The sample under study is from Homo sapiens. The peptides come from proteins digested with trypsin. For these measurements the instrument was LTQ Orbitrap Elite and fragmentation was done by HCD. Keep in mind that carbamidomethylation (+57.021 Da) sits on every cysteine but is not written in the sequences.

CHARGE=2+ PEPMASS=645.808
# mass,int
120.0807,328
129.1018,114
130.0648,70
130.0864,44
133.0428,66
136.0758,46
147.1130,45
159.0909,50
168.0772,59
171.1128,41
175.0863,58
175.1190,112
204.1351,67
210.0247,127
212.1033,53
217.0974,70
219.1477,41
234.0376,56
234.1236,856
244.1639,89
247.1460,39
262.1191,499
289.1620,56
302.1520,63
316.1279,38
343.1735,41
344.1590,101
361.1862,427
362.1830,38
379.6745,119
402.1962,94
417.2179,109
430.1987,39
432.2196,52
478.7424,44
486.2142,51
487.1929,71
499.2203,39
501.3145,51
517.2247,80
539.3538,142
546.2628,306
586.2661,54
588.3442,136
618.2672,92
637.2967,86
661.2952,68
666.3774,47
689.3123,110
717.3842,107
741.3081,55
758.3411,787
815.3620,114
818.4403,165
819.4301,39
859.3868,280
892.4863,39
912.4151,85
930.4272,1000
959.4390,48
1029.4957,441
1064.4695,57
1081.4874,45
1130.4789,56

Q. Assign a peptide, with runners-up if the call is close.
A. NFVATPDEQNR
How sure: very high, 99%

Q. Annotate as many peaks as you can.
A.
930.43 y8
234.12 a2
758.34 y6
262.12 b2
1029.50 y9
361.19 b3
120.08 immonium F
546.26 y4
859.39 y7
379.67 y6 2+
175.12 y1
417.22 y3
344.16 b3-NH3
637.30 prec-NH3 2+
912.42 y8-H2O
661.30 y5
289.16 y2
432.22 b4
171.11 VA internal
219.15 FV-CO internal
343.17 b3-H2O
430.20 y7 2+
247.15 FV internal